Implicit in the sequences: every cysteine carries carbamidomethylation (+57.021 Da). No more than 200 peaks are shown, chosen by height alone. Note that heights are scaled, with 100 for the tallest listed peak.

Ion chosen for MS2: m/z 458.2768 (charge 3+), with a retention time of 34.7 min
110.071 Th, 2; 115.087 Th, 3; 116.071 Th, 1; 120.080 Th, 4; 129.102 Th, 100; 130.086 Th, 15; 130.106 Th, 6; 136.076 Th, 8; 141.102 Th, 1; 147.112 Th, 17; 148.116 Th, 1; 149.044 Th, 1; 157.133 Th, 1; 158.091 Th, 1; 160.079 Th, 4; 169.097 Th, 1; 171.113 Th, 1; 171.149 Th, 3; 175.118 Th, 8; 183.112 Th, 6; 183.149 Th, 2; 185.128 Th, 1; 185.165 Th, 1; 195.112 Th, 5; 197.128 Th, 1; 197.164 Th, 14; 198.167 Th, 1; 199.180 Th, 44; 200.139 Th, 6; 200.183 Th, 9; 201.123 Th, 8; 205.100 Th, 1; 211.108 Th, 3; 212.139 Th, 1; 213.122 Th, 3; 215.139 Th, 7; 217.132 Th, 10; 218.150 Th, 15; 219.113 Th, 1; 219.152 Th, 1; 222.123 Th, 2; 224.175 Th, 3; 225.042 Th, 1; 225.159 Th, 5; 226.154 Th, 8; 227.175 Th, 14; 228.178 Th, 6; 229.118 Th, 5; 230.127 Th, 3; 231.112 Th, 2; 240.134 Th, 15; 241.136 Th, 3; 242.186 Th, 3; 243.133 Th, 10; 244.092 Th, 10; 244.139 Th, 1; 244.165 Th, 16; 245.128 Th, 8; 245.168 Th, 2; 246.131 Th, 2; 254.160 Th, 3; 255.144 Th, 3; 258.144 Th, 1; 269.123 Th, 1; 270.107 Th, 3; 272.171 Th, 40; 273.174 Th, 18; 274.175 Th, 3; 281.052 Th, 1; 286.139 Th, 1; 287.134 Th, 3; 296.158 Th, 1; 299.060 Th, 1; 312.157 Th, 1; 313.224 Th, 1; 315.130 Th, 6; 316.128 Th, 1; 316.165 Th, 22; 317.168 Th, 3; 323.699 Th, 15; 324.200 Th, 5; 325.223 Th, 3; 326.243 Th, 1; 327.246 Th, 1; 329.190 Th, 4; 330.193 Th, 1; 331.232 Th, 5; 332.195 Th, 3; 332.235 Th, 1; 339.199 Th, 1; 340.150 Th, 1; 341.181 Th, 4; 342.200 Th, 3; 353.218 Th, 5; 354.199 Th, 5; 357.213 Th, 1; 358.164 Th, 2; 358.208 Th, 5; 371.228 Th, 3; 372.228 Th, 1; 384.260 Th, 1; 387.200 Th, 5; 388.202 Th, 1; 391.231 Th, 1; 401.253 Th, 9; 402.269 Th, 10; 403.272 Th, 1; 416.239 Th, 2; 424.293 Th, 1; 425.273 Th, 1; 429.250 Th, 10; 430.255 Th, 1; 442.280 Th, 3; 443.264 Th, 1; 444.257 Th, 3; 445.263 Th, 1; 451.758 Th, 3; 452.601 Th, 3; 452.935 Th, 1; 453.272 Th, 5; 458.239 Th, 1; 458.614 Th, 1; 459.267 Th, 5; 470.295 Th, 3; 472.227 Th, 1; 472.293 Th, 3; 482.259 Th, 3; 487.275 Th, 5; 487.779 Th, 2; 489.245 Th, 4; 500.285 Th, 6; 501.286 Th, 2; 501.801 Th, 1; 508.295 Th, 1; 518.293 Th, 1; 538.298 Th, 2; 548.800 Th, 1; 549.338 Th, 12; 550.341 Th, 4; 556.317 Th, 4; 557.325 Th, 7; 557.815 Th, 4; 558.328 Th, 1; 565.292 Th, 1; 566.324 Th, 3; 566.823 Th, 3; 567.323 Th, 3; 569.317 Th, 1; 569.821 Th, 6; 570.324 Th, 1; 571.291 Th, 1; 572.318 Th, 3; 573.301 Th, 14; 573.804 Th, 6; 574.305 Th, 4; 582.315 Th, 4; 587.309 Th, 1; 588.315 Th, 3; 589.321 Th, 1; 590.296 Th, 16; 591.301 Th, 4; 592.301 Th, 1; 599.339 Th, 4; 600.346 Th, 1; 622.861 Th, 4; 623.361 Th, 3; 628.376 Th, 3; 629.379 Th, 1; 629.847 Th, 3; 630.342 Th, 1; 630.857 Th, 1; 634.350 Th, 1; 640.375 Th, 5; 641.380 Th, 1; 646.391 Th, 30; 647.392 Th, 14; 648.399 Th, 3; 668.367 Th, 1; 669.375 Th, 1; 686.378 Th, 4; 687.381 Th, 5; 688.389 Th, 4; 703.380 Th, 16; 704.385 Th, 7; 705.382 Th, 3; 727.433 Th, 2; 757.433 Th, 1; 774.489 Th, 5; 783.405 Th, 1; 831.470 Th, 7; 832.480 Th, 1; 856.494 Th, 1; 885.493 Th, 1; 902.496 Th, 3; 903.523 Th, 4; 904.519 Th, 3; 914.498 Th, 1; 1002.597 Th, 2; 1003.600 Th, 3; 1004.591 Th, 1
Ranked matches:
  KIEVEKPFAIAK 0.99
Modifications: none
Calculated mass: 1371.8126 Da
Intensity explained: 43%
Bonds covered: 11 of 11
Species: Homo sapiens
Precursor neutral mass: 1371.809 Da
Order not fixed by the main ion series: none
Marked peaks: 120.080 imm(F), 129.102 y(1)-H2O, 130.086 y(1)-NH3, 130.106 y(1)-H2O 13C, 147.112 y(1), 148.116 y(1) 13C, 200.139 y(2)-H2O, 201.123 y(2)-NH3, 218.150 y(2), 219.152 y(2) 13C, 224.175 b(2)-H2O, 225.159 b(2)-NH3, 242.186 b(2), 313.224 y(3)-H2O, 316.165 PFA internal, 317.168 PFA internal 13C, 323.699 y(6)++, 324.200 y(6)++ 13C, 331.232 y(3), 332.195 FAI internal, 332.235 y(3) 13C, 339.199 VEK-H2O internal, 342.200 IEV internal, 353.218 b(3)-H2O, 354.199 b(3)-NH3, 357.213 VEK internal, 371.228 b(3), 372.228 b(3) 13C, 384.260 y(4)-H2O, 402.269 y(4), 403.272 y(4) 13C, 429.250 PFAI internal, 430.255 PFAI internal 13C, 443.264 y(8)-H2O++, 444.257 KPFA internal, 445.263 KPFA internal 13C, 452.601 parent-NH3+++, 452.935 parent-NH3+++ 13C, 453.272 b(4)-NH3, 470.295 b(4), 500.285 PFAIA internal, 501.286 PFAIA internal 13C, 501.801 y(9)++, 549.338 y(5), 550.341 y(5) 13C, 557.815 y(10)-NH3++, 566.324 y(10)++, 566.823 y(10)++ 13C, 567.323 y(10)++ 13C2, 569.821 b(10)-NH3++, 570.324 b(10)-NH3++ 13C, 582.315 b(5)-NH3, 599.339 b(5), 600.346 b(5) 13C, 622.861 y(11)++, 623.361 y(11)++ 13C, 646.391 y(6), 647.392 y(6) 13C, 648.399 y(6) 13C2, 727.433 b(6), 774.489 y(7), 903.523 y(8), 904.519 y(8) 13C, 1002.597 y(9), 1003.600 y(9) 13C

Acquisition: The sample was prepared from Homo sapiens. MS/MS fragmentation: HCD.